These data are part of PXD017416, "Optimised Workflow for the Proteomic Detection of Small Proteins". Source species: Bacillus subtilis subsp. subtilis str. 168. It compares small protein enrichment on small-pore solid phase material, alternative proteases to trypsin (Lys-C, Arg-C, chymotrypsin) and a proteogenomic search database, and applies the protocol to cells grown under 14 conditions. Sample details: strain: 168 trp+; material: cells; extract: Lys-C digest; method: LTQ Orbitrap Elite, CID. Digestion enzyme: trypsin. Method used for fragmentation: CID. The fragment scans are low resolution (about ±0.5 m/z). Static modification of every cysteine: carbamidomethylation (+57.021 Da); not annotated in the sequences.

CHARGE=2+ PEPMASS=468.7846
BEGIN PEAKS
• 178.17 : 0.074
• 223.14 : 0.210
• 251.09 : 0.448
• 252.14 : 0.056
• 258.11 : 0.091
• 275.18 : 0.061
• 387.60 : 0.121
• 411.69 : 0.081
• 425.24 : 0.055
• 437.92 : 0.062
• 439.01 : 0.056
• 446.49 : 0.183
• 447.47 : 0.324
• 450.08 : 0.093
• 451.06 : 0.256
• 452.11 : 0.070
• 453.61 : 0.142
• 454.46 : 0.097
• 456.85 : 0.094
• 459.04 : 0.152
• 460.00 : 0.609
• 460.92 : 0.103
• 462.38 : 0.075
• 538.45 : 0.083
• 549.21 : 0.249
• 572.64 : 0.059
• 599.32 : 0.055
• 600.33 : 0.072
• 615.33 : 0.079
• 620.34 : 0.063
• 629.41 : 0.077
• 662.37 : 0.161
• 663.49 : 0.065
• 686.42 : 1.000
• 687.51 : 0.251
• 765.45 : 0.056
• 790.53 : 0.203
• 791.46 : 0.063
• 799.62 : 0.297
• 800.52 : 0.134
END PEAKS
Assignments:
mz,ion
275.18,y2
615.33,y5
686.42,y6
799.62,y7
251.09,b2
450.08,b4
549.21,b5
662.37,b6
790.53,b7
258.11,y2-NH3
223.14,a2
460.00,p-H2O^2
663.49,b6 M+1
687.51,y6 M+1
791.46,b7 M+1
800.52,y7 M+1
Suggested sequence: HLAQVLQK
Certainty: very strong, 99%
Monoisotopic mass: 935.5553 Da
Bonds covered: 7 of 7
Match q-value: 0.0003
From protein: Diacylglycerol kinase (dagK, O31502)
Location: 20-27
Measured neutral mass: 935.555 Da